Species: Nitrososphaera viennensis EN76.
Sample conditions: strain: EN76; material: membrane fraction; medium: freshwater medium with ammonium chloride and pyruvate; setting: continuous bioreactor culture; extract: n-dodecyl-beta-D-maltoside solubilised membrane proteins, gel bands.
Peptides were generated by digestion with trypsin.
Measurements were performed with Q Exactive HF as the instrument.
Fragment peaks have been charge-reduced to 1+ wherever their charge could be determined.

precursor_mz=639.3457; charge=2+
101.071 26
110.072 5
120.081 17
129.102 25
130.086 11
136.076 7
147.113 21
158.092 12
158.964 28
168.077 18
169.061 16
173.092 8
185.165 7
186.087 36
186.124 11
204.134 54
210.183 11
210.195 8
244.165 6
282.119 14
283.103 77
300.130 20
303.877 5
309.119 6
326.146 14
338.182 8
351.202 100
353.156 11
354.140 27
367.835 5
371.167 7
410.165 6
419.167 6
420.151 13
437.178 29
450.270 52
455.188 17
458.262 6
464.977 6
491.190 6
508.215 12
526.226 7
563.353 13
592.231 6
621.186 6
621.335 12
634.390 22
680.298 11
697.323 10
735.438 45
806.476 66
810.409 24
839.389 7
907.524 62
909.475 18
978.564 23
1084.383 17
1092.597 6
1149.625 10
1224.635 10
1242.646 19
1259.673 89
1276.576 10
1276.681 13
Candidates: {"QGNATATAIVFGK": 0.99}
Mods: none; Chemical formula: C56H92N16O18; Monoisotopic mass: 1276.6776 Da; Mass error: -0.5 ppm; Share of listed intensity explained: 69%; Backbone bonds with an ion: 12 of 12; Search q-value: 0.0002; Protein: DUF2070-domain containing protein (NVIE_001540, A0A060HFG8); Position in protein: 335-347; Taxon: Nitrososphaera viennensis; Measured neutral mass: 1276.677 Da
Ions assigned: 101.071: a1, 120.081: imm F, 129.102: y1-H2O, 130.086: y1-NH3, 147.113: y1, 158.092: a2, 168.077: b2-H2O, 169.061: b2-NH3, 173.092: AT internal, 186.087: b2, 186.124: y2-H2O, 204.134: y2, 282.119: b3-H2O, 283.103: b3-NH3, 300.130: b3, 351.202: y3, 353.156: b4-H2O, 354.140: b4-NH3, 371.167: b4, 450.270: y4, 455.188: b5-NH3, 526.226: b6-NH3, 563.353: y5, 634.390: y6, 697.323: b8-H2O, 735.438: y7, 806.476: y8, 810.409: b9-H2O, 907.524: y9, 909.475: b10-H2O, 978.564: y10, 1092.597: y11, 1149.625: y12